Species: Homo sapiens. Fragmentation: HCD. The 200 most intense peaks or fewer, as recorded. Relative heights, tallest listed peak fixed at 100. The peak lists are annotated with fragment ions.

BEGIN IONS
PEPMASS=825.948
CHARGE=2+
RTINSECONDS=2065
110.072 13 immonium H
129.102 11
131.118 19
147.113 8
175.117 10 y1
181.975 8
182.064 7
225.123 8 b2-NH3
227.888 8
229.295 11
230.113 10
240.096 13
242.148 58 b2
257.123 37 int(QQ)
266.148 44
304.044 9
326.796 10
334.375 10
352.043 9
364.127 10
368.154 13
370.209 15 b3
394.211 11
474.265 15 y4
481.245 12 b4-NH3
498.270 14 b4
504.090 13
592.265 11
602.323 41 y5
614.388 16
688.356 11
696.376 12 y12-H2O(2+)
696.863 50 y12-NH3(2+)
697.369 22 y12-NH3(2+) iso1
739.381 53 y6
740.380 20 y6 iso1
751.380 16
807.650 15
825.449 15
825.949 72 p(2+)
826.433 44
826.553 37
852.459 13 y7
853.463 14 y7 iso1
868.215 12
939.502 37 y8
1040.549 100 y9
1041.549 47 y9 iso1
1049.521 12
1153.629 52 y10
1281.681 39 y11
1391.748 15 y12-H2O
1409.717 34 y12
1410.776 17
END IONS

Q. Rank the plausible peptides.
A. LQQQITSLHQELGR
Confidence: 0.99
Other possibilities: -